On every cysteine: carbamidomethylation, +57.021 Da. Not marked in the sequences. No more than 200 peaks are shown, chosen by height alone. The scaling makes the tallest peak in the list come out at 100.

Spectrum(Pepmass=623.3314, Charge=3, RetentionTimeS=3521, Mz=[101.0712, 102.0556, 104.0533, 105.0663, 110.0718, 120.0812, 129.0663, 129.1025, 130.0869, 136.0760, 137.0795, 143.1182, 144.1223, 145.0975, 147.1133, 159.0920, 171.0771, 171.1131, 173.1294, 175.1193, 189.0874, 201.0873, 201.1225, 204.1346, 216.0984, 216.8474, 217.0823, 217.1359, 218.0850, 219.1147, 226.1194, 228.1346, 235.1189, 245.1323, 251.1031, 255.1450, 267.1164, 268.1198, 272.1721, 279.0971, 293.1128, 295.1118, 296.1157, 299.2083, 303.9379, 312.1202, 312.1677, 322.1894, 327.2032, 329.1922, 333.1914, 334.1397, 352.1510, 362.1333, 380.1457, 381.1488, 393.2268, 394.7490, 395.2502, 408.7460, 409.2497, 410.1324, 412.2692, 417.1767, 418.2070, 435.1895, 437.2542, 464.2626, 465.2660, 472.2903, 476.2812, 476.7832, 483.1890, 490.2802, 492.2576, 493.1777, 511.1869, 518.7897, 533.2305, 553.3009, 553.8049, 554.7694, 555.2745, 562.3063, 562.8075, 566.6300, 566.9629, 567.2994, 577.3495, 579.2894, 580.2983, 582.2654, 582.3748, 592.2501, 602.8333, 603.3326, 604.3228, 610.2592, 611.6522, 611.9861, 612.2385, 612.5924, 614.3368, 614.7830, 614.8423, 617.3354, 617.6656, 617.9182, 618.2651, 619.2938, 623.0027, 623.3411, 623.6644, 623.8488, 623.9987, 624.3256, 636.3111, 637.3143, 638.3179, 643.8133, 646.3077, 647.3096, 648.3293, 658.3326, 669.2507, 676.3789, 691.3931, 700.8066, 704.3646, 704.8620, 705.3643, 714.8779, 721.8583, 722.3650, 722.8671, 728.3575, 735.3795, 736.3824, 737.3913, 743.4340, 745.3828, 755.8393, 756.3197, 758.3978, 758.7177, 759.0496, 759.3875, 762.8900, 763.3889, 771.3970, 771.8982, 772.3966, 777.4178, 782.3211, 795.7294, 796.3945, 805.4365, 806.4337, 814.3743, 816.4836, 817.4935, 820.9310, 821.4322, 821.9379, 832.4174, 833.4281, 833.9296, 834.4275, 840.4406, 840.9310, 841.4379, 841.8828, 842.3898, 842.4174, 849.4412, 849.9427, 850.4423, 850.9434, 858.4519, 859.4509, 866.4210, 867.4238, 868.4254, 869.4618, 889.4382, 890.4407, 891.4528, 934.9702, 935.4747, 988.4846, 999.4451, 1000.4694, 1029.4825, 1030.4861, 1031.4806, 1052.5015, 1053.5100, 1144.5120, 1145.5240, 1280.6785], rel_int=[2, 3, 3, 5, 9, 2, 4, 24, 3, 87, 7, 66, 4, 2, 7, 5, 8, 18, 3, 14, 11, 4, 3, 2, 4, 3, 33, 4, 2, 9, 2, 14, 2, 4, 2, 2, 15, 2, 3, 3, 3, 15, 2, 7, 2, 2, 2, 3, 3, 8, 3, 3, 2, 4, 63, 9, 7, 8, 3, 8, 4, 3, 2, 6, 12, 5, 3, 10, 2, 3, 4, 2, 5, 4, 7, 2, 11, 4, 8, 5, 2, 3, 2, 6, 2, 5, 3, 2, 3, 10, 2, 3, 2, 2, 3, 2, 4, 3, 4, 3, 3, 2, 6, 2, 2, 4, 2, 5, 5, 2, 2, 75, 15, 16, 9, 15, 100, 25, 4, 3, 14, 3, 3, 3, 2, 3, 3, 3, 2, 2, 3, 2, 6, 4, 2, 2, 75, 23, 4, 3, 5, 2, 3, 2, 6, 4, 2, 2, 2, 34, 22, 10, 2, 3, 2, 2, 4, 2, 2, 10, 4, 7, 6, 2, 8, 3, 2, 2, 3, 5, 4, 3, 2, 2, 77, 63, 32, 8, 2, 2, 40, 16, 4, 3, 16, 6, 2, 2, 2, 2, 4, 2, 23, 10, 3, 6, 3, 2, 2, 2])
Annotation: 102.0556 [imm(E)]; 110.0718 [imm(H)]; 136.0760 [imm(Y)]; 137.0795 [imm(Y) 13C]; 143.1182 [a2]; 144.1223 [a2 13C]; 171.1131 [b2]; 175.1193 [y1]; 228.1346 [b3]; 235.1189 [int PH]; 267.1164 [y4^2]; 299.2083 [a4]; 327.2032 [b4]; 408.7460 [b8^2]; 409.2497 [b8^2 13C]; 412.2692 [int GVVR]; 418.2070 [y3]; 490.2802 [b9^2]; 518.7897 [b10^2]; 533.2305 [y4]; 553.3009 [b11-18^2]; 553.8049 [b11-18^2 13C]; 562.3063 [b11^2]; 562.8075 [b11^2 13C]; 566.6300 [y15^3]; 566.9629 [y15^3 13C]; 567.2994 [y15^3 13C2]; 582.3748 [b6]; 602.8333 [b12-18^2]; 603.3326 [b12-18^2 13C]; 604.3228 [y16^3]; 617.3354 [prec-18^3]; 617.6656 [prec-18^3 13C]; 643.8133 [y11^2]; 721.8583 [y12^2]; 722.3650 [y12^2 13C]; 722.8671 [y12^2 13C2]; 728.3575 [y6-17]; 745.3828 [y6]; 762.8900 [y13-17^2]; 763.3889 [y13-17^2 13C]; 771.3970 [y13^2]; 771.8982 [y13^2 13C]; 772.3966 [y13^2 13C2]; 816.4836 [b8]; 817.4935 [b8 13C]; 820.9310 [y14^2]; 821.4322 [y14^2 13C]; 821.9379 [y14^2 13C2]; 832.4174 [y7]; 833.4281 [y7 13C]; 834.4275 [y7 13C2]; 840.4406 [y15-18^2]; 840.9310 [y15-17^2]; 841.4379 [y15-17^2 13C]; 849.4412 [y15^2]; 849.9427 [y15^2 13C]; 850.4423 [y15^2 13C2]; 850.9434 [y15^2 13C3]; 889.4382 [y8]; 890.4407 [y8 13C]; 1052.5015 [y9]; 1053.5100 [y9 13C]
Shortlist:
#1 GLGVVRPHYGSVLDNER - 0.99
Calculated monoisotopic mass: 1866.9700 Da | Precursor mass error: +1.2 ppm | Intensity explained: 41% | Bond coverage: 13 of 16 | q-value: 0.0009 | Specificity: one end was not made by the enzyme

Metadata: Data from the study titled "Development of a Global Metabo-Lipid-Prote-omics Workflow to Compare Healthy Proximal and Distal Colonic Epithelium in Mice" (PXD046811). In terms of species, the sample is from Mus musculus. Experimental condition: genotype: wild type; health: healthy. Enzyme used for proteolysis: trypsin. Mass spectrometer: Q Exactive HF-X. Fragmentation method: HCD.